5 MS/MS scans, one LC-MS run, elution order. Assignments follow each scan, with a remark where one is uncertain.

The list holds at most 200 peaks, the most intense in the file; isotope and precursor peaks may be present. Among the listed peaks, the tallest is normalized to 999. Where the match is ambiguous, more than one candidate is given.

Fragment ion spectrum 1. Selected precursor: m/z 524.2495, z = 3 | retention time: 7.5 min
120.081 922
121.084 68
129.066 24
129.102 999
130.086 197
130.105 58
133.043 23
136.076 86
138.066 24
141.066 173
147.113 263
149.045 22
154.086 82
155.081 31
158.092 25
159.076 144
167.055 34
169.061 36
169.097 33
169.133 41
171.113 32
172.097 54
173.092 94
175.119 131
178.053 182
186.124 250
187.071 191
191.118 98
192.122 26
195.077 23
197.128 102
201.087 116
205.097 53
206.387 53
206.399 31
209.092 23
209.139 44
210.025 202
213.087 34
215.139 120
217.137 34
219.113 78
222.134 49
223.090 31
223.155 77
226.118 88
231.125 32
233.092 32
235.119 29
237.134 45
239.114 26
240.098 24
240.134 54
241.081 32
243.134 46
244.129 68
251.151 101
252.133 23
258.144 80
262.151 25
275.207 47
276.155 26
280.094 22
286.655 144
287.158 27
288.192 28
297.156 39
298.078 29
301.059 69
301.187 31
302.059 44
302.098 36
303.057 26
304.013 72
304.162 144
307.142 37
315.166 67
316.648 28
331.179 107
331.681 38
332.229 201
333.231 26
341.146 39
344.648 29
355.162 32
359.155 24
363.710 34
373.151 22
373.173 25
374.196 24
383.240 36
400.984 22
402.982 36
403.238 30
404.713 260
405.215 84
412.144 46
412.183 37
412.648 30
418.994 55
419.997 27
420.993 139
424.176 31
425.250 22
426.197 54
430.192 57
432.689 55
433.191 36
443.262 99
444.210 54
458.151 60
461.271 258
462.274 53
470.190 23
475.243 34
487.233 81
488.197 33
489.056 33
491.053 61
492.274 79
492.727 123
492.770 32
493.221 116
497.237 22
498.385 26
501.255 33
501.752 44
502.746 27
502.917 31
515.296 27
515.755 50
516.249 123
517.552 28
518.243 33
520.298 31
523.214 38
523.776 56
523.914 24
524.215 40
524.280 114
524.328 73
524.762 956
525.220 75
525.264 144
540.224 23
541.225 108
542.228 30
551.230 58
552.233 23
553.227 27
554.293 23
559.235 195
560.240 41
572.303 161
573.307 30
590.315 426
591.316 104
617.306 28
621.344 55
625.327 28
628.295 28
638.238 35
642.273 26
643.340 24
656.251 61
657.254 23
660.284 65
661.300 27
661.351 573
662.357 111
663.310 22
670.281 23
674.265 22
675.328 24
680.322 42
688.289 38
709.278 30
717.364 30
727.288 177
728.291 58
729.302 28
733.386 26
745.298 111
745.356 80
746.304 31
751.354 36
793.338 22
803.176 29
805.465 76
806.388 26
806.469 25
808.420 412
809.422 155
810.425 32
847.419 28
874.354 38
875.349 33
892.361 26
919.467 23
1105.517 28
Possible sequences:
1) HLC[Carbamidomethyl]ETLKHPM[Oxidation]C[Carbamidomethyl]K via the M+1 peak, probability 40%
2) something else, probability 60%
Measured neutral mass: 1569.727 Da (M+1 peak)
Fragment matches: [(129.102, "y1-H2O"), (147.113, "y1"), (130.086, "y1-NH3"), (541.225, "b4 isotope"), (251.151, "b2"), (487.233, "y4-CH4SO"), (223.155, "a2"), (551.230, "y4"), (130.105, "y1-H2O isotope"), (515.755, "y8++"), (501.752, "b8-H2O++ isotope"), (688.289, "y5"), (307.142, "y2"), (518.243, "parent-NH3+++"), (501.255, "b8-H2O++"), (542.228, "b4 2nd isotope"), (344.648, "y5++"), (523.914, "parent+++"), (133.043, "imm. C(cam)"), (552.233, "y4 isotope"), (540.224, "b4")]

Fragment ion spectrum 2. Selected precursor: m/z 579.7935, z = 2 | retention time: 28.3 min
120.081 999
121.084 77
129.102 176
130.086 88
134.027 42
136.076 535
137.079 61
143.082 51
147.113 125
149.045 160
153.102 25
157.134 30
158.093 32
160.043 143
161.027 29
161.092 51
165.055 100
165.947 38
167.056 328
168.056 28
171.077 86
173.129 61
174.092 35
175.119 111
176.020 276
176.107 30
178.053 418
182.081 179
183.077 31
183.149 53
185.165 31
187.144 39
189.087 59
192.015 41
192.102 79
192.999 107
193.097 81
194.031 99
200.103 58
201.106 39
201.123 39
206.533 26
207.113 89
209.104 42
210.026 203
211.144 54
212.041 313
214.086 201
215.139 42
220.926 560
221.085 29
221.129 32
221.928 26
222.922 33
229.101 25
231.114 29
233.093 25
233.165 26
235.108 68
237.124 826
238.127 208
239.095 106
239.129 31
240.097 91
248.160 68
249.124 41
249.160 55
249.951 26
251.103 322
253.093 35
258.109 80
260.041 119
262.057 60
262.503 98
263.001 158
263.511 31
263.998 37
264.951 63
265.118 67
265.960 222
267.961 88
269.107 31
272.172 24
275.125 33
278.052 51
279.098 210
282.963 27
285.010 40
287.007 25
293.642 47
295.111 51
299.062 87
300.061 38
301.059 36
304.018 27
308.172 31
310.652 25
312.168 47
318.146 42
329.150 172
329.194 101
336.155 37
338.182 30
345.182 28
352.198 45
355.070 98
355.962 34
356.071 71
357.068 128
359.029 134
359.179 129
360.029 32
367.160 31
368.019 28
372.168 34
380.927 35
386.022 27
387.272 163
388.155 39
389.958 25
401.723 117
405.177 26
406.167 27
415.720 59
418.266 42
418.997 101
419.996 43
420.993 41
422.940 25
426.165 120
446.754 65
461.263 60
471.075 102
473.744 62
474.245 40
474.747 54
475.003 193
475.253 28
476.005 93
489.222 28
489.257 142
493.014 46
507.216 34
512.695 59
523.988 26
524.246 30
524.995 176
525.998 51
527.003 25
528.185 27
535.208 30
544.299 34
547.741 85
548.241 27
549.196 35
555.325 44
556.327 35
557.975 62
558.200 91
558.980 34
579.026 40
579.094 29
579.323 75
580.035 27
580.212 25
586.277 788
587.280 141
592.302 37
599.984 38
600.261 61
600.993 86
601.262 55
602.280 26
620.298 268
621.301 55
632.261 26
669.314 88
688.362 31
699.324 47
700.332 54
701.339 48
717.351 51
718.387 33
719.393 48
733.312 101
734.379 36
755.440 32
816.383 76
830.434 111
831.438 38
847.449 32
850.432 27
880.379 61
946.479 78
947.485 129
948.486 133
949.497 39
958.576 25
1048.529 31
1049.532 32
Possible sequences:
1) LTHHMPLFY, probability 85%
2) something else, probability 15%
PTMs: none | Elemental formula: C56H79N13O12S | Theoretical neutral mass: 1157.5692 Da | Error: +2.8 ppm | Backbone bonds with an ion: 7 of 8 | Measured neutral mass: 1157.572 Da
Fragment matches: [(120.081, "imm. F"), (136.076, "imm. Y"), (620.298, "b5"), (182.081, "y1"), (329.150, "y2"), (489.257, "b4"), (359.179, "b6++"), (830.434, "b7"), (121.084, "imm. F isotope"), (137.079, "imm. Y isotope"), (461.263, "a4"), (415.720, "b7++"), (621.301, "b5 isotope"), (717.351, "b6"), (352.198, "b3"), (215.139, "b2"), (187.144, "a2"), (831.438, "b7 isotope"), (592.302, "a5"), (310.652, "b5++")]

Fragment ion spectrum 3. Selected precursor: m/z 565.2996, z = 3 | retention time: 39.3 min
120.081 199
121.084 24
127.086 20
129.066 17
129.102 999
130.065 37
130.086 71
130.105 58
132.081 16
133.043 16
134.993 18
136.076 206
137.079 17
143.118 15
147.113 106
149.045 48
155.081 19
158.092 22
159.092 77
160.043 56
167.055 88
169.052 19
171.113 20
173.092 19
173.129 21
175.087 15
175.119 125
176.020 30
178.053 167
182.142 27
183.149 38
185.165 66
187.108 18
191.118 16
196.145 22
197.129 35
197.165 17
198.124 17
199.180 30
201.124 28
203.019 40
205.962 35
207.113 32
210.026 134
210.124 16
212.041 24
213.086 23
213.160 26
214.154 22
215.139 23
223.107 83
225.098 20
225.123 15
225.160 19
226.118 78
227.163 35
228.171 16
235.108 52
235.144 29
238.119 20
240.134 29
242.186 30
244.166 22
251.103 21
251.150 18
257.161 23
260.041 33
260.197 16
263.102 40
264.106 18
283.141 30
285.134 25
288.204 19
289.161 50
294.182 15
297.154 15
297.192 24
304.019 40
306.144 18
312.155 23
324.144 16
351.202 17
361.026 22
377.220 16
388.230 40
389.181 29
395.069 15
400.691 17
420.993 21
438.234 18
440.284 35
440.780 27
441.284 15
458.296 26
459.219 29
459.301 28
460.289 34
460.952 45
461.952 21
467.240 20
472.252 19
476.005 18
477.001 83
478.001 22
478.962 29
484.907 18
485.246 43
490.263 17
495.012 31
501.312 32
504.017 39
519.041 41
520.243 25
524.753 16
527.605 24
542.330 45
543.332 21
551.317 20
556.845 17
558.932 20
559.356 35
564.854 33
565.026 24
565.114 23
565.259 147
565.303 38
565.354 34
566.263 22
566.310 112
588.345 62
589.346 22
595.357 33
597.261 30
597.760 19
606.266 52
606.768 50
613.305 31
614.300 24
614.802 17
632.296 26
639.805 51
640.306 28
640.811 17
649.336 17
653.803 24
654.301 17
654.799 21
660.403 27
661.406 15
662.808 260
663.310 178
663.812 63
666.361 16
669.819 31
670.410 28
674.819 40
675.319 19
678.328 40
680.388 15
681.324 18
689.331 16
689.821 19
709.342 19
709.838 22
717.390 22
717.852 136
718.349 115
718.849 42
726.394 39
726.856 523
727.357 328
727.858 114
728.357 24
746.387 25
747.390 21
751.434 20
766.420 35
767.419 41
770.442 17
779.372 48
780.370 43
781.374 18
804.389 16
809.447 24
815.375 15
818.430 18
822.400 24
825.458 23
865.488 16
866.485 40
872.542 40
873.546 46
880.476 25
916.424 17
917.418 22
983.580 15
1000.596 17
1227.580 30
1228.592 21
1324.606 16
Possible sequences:
1) LKPQYLEELPGQLK plus a calcium ion in place of two protons (+37.947 Da), site not determined, probability 90%
Measured neutral mass: 1692.877 Da
Fragment matches: [(129.102, "y1-H2O"), (726.856, "y12++"), (727.357, "y12++ isotope"), (136.076, "imm. Y"), (717.852, "b12++"), (718.349, "b12++ isotope"), (727.858, "y12++ 2nd isotope"), (147.113, "y1"), (130.086, "y1-NH3"), (130.105, "y1-H2O isotope"), (542.330, "y5"), (718.849, "b12++ 2nd isotope"), (678.328, "y11++"), (565.303, "parent+++"), (669.819, "y11-NH3++"), (283.141, "internal-PGQ"), (242.186, "b2"), (389.181, "internal-PQY"), (520.243, "b8++"), (822.400, "y7"), (614.300, "y10++"), (527.605, "y13+++"), (728.357, "y12++ 3rd isotope"), (709.838, "b12-NH3++ isotope"), (543.332, "y5 isotope"), (225.160, "b2-NH3"), (709.342, "b12-NH3++"), (484.907, "y12+++"), (614.802, "y10++ isotope"), (137.079, "imm. Y isotope"), (804.389, "y7-H2O"), (260.197, "y2")]

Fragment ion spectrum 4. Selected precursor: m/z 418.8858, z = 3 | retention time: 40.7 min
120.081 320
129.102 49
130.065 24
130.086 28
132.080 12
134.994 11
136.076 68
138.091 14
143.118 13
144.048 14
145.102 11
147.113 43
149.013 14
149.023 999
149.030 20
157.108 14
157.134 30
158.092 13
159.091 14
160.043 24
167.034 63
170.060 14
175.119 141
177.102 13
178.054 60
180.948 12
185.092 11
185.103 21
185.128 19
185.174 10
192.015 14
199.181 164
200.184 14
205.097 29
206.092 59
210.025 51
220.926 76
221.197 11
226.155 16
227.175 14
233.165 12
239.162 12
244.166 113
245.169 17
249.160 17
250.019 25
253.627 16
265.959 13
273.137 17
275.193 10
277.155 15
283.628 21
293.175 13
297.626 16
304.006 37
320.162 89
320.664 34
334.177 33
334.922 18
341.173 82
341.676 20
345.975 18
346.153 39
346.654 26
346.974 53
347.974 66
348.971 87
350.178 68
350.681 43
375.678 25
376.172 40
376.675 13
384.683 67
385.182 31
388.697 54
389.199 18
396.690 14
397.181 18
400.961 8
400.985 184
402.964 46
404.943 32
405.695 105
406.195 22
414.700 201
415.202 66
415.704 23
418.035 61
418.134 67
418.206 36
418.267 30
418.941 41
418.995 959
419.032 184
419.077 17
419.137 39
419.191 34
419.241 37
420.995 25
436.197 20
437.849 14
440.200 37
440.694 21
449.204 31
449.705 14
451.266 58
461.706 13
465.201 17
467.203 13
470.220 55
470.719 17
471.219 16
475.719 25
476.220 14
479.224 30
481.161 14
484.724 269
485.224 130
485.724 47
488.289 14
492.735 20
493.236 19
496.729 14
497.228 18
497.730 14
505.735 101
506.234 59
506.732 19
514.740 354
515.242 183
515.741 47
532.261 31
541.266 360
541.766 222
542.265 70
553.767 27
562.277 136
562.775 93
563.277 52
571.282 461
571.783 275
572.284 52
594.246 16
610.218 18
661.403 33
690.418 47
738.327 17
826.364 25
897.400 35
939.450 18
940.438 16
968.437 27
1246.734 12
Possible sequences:
1) ILAEEPIYIR with a calcium ion in place of two protons (+37.947 Da); the site is not settled, probability 90%
Measured neutral mass: 1253.636 Da
Fragment matches: [(571.282, "y9++"), (514.740, "y8++"), (571.783, "y9++ isotope"), (414.700, "y6++"), (515.242, "y8++ isotope"), (199.181, "a2"), (175.119, "y1"), (562.277, "y9-H2O++"), (405.695, "y6-H2O++"), (505.735, "y8-H2O++"), (562.775, "y9-H2O++ isotope"), (136.076, "imm. Y"), (415.202, "y6++ isotope"), (506.234, "y8-H2O++ isotope"), (451.266, "y3"), (470.220, "y7-H2O++"), (572.284, "y9++ 2nd isotope"), (563.277, "y9-H2O++ 2nd isotope"), (515.741, "y8++ 2nd isotope"), (661.403, "y5"), (479.224, "y7++"), (415.704, "y6++ 2nd isotope"), (406.195, "y6-H2O++ isotope"), (506.732, "y8-H2O++ 2nd isotope"), (470.719, "y7-H2O++ isotope"), (471.219, "y7-H2O++ 2nd isotope"), (594.246, "b5"), (157.108, "y1-H2O"), (200.184, "a2 isotope"), (481.161, "internal-LAEE[Cation:Ca]"), (227.175, "b2"), (158.092, "y1-NH3")]

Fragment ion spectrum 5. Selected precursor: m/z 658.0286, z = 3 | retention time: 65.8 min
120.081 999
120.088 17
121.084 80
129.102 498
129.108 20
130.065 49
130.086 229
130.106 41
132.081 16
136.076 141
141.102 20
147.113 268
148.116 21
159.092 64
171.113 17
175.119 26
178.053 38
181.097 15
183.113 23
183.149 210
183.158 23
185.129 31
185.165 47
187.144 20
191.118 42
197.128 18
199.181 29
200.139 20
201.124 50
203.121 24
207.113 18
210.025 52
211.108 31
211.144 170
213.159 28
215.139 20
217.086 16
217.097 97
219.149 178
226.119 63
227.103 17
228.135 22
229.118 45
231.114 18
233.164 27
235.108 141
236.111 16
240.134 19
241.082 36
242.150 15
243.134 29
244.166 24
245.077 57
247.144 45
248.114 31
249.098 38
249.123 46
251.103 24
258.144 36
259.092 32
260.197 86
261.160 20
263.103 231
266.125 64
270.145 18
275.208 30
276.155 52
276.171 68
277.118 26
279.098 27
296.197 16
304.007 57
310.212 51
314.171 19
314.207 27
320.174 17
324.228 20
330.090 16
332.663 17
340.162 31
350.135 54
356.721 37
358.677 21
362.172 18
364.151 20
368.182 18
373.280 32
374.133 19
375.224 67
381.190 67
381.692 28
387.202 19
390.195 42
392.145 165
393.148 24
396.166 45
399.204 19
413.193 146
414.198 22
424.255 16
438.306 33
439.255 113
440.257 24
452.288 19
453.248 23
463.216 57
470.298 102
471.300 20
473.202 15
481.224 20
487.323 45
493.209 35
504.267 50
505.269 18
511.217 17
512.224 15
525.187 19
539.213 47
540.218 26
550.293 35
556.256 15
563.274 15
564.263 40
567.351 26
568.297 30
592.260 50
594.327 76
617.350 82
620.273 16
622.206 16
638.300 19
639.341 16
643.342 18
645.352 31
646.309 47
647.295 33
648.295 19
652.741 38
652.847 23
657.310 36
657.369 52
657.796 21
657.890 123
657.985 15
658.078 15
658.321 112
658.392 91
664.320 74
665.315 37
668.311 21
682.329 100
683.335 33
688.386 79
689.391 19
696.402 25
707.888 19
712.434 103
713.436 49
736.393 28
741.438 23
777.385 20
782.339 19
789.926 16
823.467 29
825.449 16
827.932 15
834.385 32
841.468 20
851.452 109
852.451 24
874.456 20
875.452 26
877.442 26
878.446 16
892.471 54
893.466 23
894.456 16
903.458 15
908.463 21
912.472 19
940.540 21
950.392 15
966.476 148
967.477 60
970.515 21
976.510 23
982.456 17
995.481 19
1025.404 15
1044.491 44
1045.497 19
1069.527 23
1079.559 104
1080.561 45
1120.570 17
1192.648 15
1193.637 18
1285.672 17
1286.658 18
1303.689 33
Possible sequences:
1) FSVPHVC[Carbamidomethyl]ARFGPGGQLIK via the M+2 peak, probability 85%
2) something else, probability 15%
PTMs: carbamidomethylation on C7 | Elemental formula: C90H140N26O22S | Theoretical neutral mass: 1969.0356 Da | Backbone bonds with an ion: 6 of 17 | Measured neutral mass: 1971.064 Da (M+2 peak)
Fragment matches: [(120.081, "imm. F"), (129.102, "y1-H2O"), (147.113, "y1"), (130.086, "y1-NH3"), (235.108, "b2"), (712.434, "y7"), (217.097, "b2-H2O"), (260.197, "y2"), (121.084, "imm. F isotope"), (713.436, "y7 isotope"), (356.721, "y7++"), (1303.689, "y12"), (373.280, "y3"), (340.162, "internal-PGGQ"), (453.248, "internal-PGGQL"), (148.116, "y1 isotope"), (187.144, "y3++"), (912.472, "b17++"), (207.113, "a2"), (1286.658, "y12-NH3"), (236.111, "b2 isotope"), (903.458, "b17-H2O++")]

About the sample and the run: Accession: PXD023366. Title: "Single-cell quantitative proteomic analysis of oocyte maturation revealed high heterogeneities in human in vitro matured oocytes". The origin of the sample is Homo sapiens. The sample: material: oocyte (single cell); time: metaphase II; treatment: in vivo maturation. Digestion: trypsin. Spectra from Q Exactive HF, fragmentation method HCD.